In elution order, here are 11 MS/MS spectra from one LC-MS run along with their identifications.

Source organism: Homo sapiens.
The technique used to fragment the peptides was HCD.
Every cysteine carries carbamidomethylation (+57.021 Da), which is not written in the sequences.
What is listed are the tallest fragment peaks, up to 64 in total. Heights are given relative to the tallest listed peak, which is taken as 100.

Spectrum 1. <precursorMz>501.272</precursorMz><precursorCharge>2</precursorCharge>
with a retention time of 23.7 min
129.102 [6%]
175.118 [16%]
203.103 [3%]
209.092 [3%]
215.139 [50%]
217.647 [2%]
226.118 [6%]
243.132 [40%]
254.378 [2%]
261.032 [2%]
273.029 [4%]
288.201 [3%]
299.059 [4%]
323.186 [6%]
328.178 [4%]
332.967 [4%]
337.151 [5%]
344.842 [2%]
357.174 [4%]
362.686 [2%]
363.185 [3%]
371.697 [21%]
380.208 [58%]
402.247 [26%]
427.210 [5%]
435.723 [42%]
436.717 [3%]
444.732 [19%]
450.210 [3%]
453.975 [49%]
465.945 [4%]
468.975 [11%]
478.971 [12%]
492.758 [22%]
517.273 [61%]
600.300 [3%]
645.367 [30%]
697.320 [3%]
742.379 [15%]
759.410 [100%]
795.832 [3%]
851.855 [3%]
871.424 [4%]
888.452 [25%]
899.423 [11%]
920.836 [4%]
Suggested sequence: LENKDNIR (prob. 0.99)
Calculated monoisotopic mass: 1000.5302 Da
Matched intensity: 77%
From protein: Ubiquitin-like-conjugating enzyme ATG3 (ATG3, Q9NT62)
Peak assignments: 175.118 [y1], 288.201 [y2], 402.247 [y3], 517.273 [y4], 645.367 [y5], 323.186 [y5²⁺], 759.410 [y6], 380.208 [y6²⁺], 888.452 [y7], 444.732 [y7²⁺], 243.132 [b2], 357.174 [b3], 600.300 [b5], 742.379 [y6-NH3], 371.697 [y6-NH3²⁺], 871.424 [y7-NH3], 435.723 [y7-H2O²⁺], 697.320 [b6-NH3], 215.139 [a2], 492.758 [precursor-NH3²⁺]

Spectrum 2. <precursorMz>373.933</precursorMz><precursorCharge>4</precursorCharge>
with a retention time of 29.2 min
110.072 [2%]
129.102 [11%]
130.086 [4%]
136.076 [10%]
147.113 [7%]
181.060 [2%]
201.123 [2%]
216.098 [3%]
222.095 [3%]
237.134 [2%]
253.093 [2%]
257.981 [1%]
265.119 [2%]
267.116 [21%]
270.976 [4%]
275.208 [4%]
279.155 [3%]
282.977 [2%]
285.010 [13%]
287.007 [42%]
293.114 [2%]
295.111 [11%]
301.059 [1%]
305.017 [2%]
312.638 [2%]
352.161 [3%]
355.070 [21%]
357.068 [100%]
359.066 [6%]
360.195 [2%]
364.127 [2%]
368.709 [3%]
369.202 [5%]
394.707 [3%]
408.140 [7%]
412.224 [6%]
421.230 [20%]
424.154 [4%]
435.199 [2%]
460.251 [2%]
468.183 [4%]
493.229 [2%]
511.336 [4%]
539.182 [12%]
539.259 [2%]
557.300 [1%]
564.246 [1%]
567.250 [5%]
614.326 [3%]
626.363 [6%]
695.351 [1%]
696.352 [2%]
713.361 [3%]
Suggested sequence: MYEDISQDHVKK (prob. 0.99)
Calculated monoisotopic mass: 1491.7028 Da
Matched intensity: 37%
From protein: Ubiquitin-like-conjugating enzyme ATG3 (ATG3, Q9NT62)
Peak assignments: 147.113 [y1], 275.208 [y2], 511.336 [y4], 626.363 [y5], 421.230 [y7²⁺], 295.111 [b2], 424.154 [b3], 539.182 [b4], 129.102 [y1-H2O], 130.086 [y1-NH3], 368.709 [y6-H2O²⁺], 369.202 [y6-NH3²⁺], 412.224 [y7-H2O²⁺], 267.116 [a2], 352.161 [int(DHV)], 408.140 [int(YED)], 468.183 [int(SQDH)], 110.072 [Imm-H], 136.076 [Imm-Y]

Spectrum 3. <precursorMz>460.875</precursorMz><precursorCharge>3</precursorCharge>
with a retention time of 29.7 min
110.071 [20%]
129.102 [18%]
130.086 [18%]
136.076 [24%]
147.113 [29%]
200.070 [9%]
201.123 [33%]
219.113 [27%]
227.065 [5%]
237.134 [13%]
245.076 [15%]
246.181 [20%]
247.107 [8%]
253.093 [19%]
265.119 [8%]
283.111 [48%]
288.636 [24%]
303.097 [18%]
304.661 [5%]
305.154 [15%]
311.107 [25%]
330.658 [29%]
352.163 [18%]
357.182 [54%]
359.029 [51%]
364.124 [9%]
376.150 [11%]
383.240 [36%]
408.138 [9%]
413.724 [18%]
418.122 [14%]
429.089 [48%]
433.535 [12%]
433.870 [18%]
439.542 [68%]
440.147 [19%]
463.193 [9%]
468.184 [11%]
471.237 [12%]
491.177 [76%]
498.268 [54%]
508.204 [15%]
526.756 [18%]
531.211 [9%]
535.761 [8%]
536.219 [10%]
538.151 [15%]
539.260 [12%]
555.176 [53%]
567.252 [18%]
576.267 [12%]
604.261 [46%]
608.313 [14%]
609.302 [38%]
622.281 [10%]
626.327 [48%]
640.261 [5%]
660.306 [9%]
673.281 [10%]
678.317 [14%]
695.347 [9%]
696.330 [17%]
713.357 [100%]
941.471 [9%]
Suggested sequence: M[+15.9949]YEDISQDHVK (prob. 0.99)
Calculated monoisotopic mass: 1379.6027 Da
Matched intensity: 72%
From protein: Ubiquitin-like-conjugating enzyme ATG3 (ATG3, Q9NT62)
Peak assignments: 147.113 [y1], 246.181 [y2], 383.240 [y3], 498.268 [y4], 626.327 [y5], 713.357 [y6], 357.182 [y6²⁺], 413.724 [y7²⁺], 941.471 [y8], 471.237 [y8²⁺], 535.761 [y9²⁺], 311.107 [b2], 440.147 [b3], 555.176 [b4], 129.102 [y1-H2O], 130.086 [y1-NH3], 608.313 [y5-H2O], 609.302 [y5-NH3], 304.661 [y5-H2O²⁺], 305.154 [y5-NH3²⁺], 695.347 [y6-H2O], 696.330 [y6-NH3], 526.756 [y9-H2O²⁺], 247.107 [b2-CH4SO], 376.150 [b3-CH4SO], 491.177 [b4-CH4SO], 604.261 [b5-CH4SO], 283.111 [a2], 439.542 [precursor-CH4SO³⁺], 201.123 [int(IS)], 227.065 [int(ED-H2O)], 237.134 [int(HV)], 245.076 [int(ED)], 253.093 [int(DH)], 352.163 [int(DHV)], 408.138 [int(YED)], 468.184 [int(SQDH)], 110.071 [Imm-H], 136.076 [Imm-Y]

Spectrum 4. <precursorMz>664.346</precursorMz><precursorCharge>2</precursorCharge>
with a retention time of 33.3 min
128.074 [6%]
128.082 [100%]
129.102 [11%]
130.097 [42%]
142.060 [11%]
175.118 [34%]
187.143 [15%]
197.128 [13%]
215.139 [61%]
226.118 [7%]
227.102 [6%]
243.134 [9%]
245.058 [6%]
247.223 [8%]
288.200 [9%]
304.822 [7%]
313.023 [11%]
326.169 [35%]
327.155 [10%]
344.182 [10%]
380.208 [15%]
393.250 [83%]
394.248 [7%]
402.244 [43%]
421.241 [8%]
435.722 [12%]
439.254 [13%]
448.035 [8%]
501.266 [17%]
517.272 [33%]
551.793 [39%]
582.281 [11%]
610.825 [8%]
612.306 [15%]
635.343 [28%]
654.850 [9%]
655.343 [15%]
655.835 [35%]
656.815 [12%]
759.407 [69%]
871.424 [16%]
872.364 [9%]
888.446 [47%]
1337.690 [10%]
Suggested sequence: [+42.0106]-LQREIEDNIR (prob. 0.90)
Calculated monoisotopic mass: 1326.6892 Da
Matched intensity: 34%
Peak assignments: 175.118 [y1], 288.200 [y2], 402.244 [y3], 517.272 [y4], 759.407 [y6], 380.208 [y6²⁺], 888.446 [y7], 871.424 [y7-NH3], 435.722 [y7-H2O²⁺], 655.343 [precursor-H2O²⁺], 655.835 [precursor-NH3²⁺]

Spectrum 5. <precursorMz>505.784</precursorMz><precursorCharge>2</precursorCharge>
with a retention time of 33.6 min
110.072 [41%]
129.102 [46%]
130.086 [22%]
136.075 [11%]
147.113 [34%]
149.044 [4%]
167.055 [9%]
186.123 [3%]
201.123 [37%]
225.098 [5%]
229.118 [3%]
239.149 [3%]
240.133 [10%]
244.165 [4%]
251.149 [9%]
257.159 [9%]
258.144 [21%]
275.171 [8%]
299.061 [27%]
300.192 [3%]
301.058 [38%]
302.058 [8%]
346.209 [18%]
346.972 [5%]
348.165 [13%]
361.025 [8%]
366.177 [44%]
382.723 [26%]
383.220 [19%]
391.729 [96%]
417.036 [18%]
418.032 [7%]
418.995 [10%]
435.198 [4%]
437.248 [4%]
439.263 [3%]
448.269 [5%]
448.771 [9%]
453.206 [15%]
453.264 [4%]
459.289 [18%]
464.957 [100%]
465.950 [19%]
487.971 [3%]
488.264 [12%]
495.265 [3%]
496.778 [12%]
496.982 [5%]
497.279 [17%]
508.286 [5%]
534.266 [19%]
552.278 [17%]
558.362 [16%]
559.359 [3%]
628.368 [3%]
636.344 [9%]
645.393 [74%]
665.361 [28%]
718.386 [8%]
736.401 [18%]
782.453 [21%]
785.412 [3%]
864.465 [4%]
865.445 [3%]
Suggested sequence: DLHSVLAQK (prob. 0.99)
Calculated monoisotopic mass: 1009.5556 Da
Matched intensity: 67%
From protein: Autophagy-related protein 16-1 (ATG16L1, Q676U5)
Peak assignments: 147.113 [y1], 275.171 [y2], 346.209 [y3], 459.289 [y4], 558.362 [y5], 645.393 [y6], 782.453 [y7], 391.729 [y7²⁺], 448.269 [y8²⁺], 229.118 [b2], 366.177 [b3], 453.206 [b4], 552.278 [b5], 665.361 [b6], 736.401 [b7], 864.465 [b8], 129.102 [y1-H2O], 130.086 [y1-NH3], 257.159 [y2-H2O], 258.144 [y2-NH3], 628.368 [y6-NH3], 382.723 [y7-H2O²⁺], 383.220 [y7-NH3²⁺], 439.263 [y8-H2O²⁺], 348.165 [b3-H2O], 435.198 [b4-H2O], 534.266 [b5-H2O], 718.386 [b7-H2O], 201.123 [a2], 496.778 [precursor-H2O²⁺], 225.098 [int(HS)], 251.149 [int(LH)], 300.192 [int(SVL)], 437.248 [int(LHSV)], 110.072 [Imm-H]

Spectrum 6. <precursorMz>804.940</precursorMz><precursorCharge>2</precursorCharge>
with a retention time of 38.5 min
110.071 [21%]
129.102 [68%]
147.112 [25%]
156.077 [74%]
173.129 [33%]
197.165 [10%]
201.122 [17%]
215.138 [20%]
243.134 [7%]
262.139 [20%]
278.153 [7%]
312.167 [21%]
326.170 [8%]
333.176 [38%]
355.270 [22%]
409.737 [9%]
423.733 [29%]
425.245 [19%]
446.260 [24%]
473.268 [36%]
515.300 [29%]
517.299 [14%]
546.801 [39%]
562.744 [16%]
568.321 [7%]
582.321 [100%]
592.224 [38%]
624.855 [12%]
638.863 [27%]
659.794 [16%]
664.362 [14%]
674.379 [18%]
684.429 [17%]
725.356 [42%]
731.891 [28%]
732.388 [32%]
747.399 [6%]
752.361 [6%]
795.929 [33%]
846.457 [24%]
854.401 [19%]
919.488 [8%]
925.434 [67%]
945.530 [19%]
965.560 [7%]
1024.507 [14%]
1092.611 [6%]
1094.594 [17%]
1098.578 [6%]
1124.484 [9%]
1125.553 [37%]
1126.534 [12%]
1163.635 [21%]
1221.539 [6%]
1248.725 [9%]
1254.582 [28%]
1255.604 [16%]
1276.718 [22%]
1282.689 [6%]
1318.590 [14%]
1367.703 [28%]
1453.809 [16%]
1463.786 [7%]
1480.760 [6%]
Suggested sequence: KIIETVAEGGGELGVH (prob. 0.90)
Calculated monoisotopic mass: 1607.8519 Da
Matched intensity: 29%
From protein: Ubiquitin-like-conjugating enzyme ATG3 (ATG3, Q9NT62)
Peak assignments: 156.077 [y1], 312.167 [y3], 425.245 [y4], 725.356 [y8], 854.401 [y9], 925.434 [y10], 1024.507 [y11], 1125.553 [y12], 1254.582 [y13], 1480.760 [y15], 355.270 [b3], 684.429 [b6], 795.929 [precursor-H2O²⁺], 110.071 [Imm-H]
Probable second peptide in the scan: SLGTRPPHVFAIADK (2+, m/z 804.95): 147.112 [y1], 201.122 [b2], 262.139 [y2], 333.176 [y3], 446.260 [y4], 517.299 [y5], 664.362 [y6], 846.457 [b8], 945.530 [b9], 1094.594 [y10], 1163.635 [b11], 1276.718 [b12]

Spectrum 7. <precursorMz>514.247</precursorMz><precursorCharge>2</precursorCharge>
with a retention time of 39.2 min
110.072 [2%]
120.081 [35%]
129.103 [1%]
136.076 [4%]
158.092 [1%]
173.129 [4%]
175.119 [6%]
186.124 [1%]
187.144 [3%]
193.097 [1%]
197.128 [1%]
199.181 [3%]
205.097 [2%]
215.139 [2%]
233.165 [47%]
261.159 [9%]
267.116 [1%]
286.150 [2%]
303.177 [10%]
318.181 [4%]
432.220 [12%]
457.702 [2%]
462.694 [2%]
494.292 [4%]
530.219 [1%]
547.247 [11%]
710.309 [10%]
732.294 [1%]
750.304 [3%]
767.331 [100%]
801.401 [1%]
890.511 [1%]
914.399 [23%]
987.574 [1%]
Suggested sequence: LFGYDEQR (prob. 0.99)
Calculated monoisotopic mass: 1026.4771 Da
Matched intensity: 90%
From protein: Ubiquitin-like-conjugating enzyme ATG3 (ATG3, Q9NT62)
Peak assignments: 175.119 [y1], 303.177 [y2], 432.220 [y3], 547.247 [y4], 710.309 [y5], 767.331 [y6], 914.399 [y7], 457.702 [y7²⁺], 261.159 [b2], 318.181 [b3], 158.092 [y1-NH3], 286.150 [y2-NH3], 530.219 [y4-NH3], 750.304 [y6-NH3], 233.165 [a2], 205.097 [int(FG)], 120.081 [Imm-F], 136.076 [Imm-Y]

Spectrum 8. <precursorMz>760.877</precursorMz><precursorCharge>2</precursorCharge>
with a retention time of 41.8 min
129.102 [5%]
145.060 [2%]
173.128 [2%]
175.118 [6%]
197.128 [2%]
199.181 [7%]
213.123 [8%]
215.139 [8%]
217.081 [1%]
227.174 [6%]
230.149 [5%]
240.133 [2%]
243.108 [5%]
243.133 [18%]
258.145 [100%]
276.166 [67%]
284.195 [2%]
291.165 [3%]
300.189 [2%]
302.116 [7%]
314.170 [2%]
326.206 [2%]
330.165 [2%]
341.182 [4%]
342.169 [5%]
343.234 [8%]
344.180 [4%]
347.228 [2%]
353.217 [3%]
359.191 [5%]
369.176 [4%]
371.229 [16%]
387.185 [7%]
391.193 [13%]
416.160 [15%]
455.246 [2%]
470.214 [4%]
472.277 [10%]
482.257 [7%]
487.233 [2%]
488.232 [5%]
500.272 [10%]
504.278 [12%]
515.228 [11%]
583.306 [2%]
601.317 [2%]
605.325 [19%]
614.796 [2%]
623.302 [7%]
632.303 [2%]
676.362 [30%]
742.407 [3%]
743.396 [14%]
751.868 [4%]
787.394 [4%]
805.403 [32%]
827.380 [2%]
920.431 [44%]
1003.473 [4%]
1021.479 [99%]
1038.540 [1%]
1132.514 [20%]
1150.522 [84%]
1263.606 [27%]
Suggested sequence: SGLLETDEATLDTR (prob. 0.99)
Calculated monoisotopic mass: 1519.7366 Da
Matched intensity: 85%
From protein: Ubiquitin-like-conjugating enzyme ATG3 (ATG3, Q9NT62)
Peak assignments: 175.118 [y1], 276.166 [y2], 391.193 [y3], 504.278 [y4], 605.325 [y5], 676.362 [y6], 805.403 [y7], 920.431 [y8], 1021.479 [y9], 1150.522 [y10], 1263.606 [y11], 632.303 [y11²⁺], 145.060 [b2], 258.145 [b3], 371.229 [b4], 500.272 [b5], 601.317 [b6], 787.394 [y7-H2O], 1003.473 [y9-H2O], 1132.514 [y10-H2O], 623.302 [y11-H2O²⁺], 240.133 [b3-H2O], 353.217 [b4-H2O], 482.257 [b5-H2O], 583.306 [b6-H2O], 827.380 [b8-H2O], 230.149 [a3], 343.234 [a4], 472.277 [a5], 751.868 [precursor-H2O²⁺], 197.128 [int(TL-H2O)], 199.181 [int(LL-CO)], 215.139 [int(TL)], 217.081 [int(TD)], 227.174 [int(LL)], 243.133 [int(LE)], 284.195 [int(GLL)], 330.165 [int(TLD)], 344.180 [int(LET)]

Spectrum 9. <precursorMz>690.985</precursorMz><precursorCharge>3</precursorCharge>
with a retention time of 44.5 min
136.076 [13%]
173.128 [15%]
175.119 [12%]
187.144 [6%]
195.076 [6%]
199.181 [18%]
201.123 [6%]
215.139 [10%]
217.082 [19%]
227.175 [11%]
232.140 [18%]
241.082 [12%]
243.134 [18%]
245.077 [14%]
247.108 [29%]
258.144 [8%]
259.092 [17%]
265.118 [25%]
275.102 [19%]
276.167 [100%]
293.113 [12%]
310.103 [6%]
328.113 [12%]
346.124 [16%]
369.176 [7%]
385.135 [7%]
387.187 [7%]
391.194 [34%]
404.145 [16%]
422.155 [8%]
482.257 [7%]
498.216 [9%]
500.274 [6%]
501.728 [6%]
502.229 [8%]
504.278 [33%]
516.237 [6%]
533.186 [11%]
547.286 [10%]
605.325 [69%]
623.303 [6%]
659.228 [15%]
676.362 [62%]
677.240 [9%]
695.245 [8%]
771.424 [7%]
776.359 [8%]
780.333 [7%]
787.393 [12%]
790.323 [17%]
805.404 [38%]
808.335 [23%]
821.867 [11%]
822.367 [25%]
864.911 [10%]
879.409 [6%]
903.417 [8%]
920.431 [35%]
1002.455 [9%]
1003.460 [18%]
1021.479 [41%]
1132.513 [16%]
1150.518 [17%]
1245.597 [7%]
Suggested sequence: EYEESGLLETDEATLDTR (prob. 0.99)
Calculated monoisotopic mass: 2069.9277 Da
Matched intensity: 77%
From protein: Ubiquitin-like-conjugating enzyme ATG3 (ATG3, Q9NT62)
Peak assignments: 175.119 [y1], 276.167 [y2], 391.194 [y3], 504.278 [y4], 605.325 [y5], 676.362 [y6], 805.404 [y7], 920.431 [y8], 1021.479 [y9], 1150.518 [y10], 293.113 [b2], 422.155 [b3], 695.245 [b6], 808.335 [b7], 787.393 [y7-H2O], 1003.460 [y9-H2O], 1132.513 [y10-H2O], 1245.597 [y11-H2O], 623.303 [y11-H2O²⁺], 275.102 [b2-H2O], 404.145 [b3-H2O], 533.186 [b4-H2O], 677.240 [b6-H2O], 790.323 [b7-H2O], 903.417 [b8-H2O], 265.118 [a2], 187.144 [int(TL-CO)], 199.181 [int(LL-CO)], 215.139 [int(TL)], 217.082 [int(ES)], 227.175 [int(LL)], 241.082 [int(EE-H2O)], 243.134 [int(LE)], 245.077 [int(DE)], 258.144 [int(SGL)], 259.092 [int(EE)], 328.113 [int(EES-H2O)], 346.124 [int(EES)], 387.187 [int(ESGL)], 136.076 [Imm-Y]

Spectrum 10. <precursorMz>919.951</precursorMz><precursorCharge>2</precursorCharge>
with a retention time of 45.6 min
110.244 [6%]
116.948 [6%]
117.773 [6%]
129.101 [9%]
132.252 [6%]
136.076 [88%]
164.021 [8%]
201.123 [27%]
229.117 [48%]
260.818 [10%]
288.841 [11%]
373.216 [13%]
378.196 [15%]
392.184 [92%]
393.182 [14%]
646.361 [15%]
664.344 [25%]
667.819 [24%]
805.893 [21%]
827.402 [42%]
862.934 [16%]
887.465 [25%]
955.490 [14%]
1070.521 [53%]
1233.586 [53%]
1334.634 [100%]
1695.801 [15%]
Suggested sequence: DLYITYDKYYQTPR (prob. 0.99)
Calculated monoisotopic mass: 1837.8887 Da
Matched intensity: 79%
From protein: Ubiquitin-like-conjugating enzyme ATG3 (ATG3, Q9NT62)
Peak assignments: 373.216 [y3], 664.344 [y5], 827.402 [y6], 955.490 [y7], 1070.521 [y8], 1233.586 [y9], 1334.634 [y10], 667.819 [y10²⁺], 805.893 [y12²⁺], 229.117 [b2], 392.184 [b3], 201.123 [a2], 136.076 [Imm-Y]

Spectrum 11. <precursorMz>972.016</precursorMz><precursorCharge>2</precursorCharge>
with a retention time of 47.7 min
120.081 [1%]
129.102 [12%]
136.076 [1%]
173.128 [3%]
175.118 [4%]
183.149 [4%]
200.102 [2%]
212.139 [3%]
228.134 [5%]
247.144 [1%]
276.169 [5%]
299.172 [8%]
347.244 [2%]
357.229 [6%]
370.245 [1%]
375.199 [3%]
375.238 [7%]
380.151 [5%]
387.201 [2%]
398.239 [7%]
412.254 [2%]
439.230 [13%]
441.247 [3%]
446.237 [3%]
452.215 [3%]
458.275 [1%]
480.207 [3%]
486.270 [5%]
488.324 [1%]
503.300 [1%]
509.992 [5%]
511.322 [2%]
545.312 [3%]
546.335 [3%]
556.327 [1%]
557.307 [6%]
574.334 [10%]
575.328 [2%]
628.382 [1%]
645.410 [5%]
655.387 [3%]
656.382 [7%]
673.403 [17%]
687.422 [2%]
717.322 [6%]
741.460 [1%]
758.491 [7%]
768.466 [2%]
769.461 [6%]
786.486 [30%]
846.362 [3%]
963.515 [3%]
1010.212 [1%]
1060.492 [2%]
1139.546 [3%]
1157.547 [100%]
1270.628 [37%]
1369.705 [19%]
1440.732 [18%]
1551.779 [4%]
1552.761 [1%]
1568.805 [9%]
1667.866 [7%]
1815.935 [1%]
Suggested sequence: KFVQAVIPTIEYDYTR (prob. 0.99)
Calculated monoisotopic mass: 1942.0200 Da
Matched intensity: 84%
From protein: Ubiquitin-like-conjugating enzyme ATG3 (ATG3, Q9NT62)
Peak assignments: 175.118 [y1], 439.230 [y3], 717.322 [y5], 846.362 [y6], 1060.492 [y8], 1157.547 [y9], 1270.628 [y10], 1369.705 [y11], 1440.732 [y12], 1568.805 [y13], 276.169 [b2], 375.238 [b3], 503.300 [b4], 574.334 [b5], 673.403 [b6], 786.486 [b7], 1667.866 [b14], 1139.546 [y9-H2O], 1551.779 [y13-NH3], 357.229 [b3-H2O], 486.270 [b4-NH3], 556.327 [b5-H2O], 557.307 [b5-NH3], 655.387 [b6-H2O], 656.382 [b6-NH3], 769.461 [b7-NH3], 347.244 [a3], 645.410 [a6], 758.491 [a7], 200.102 [int(QA)], 228.134 [int(VQ)], 247.144 [int(FV)], 299.172 [int(VQA)], 398.239 [int(VQAV)], 412.254 [int(QAVI)], 446.237 [int(FVQA)], 120.081 [Imm-F], 136.076 [Imm-Y]